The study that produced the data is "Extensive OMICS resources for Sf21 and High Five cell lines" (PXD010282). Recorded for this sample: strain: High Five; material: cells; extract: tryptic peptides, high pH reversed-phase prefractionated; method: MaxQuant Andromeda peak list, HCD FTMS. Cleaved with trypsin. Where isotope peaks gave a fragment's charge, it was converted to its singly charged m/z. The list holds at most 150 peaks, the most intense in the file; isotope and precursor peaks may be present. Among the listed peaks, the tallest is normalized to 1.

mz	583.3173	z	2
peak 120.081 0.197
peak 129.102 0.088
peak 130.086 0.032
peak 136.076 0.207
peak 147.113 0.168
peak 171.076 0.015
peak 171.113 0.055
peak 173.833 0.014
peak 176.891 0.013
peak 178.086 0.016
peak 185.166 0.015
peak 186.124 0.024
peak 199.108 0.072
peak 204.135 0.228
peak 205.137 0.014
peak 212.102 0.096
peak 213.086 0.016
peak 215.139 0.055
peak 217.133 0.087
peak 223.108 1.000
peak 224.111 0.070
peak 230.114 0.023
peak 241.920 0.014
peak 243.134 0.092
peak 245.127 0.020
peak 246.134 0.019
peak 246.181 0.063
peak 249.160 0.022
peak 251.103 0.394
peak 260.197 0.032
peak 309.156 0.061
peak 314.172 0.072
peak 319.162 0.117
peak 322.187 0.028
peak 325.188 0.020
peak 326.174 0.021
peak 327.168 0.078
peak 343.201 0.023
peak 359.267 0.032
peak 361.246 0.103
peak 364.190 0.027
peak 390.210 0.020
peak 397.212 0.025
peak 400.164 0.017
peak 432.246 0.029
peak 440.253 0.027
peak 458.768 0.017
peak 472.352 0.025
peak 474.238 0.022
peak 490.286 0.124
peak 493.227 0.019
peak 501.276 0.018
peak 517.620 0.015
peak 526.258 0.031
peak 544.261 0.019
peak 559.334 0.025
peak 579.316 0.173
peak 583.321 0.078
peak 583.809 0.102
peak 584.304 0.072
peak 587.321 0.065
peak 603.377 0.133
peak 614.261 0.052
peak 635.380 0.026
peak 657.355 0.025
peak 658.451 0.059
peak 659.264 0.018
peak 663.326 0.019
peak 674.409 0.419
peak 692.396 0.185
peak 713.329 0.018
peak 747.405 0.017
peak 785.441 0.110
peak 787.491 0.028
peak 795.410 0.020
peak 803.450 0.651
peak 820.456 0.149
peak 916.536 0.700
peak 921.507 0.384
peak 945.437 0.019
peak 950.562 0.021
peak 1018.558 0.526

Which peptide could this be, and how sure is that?
  FPTQLFIDGK [99%]

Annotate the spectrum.
- 1018.56: y9
- 921.51: y8
- 204.14: y2
- 120.08: imm F
- 692.40: y6
- 579.32: y5
- 147.11: y1
- 820.46: y7
- 319.16: y3
- 129.10: y1-H2O
- 217.13: a2
- 583.32: parent^2
- 327.17: int. PTQ
- 587.32: b5
- 309.16: int. PTQ-H2O
- 130.09: y1-NH3
- 432.25: y4
- 440.25: int. PTQL
- 186.12: y2-H2O
- 343.20: int. TQL
- 474.24: b4
- 245.13: b2
- 325.19: int. TQL-H2O
- 205.14: y2 iso1

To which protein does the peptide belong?
10-formyltetrahydrofolate dehydrogenase (LOC118274544, A0A9R0DCA3, Spodoptera frugiperda), residues 445 to 454; it is shared, with other genes numbering 2.

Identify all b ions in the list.
b2, b4 and b5.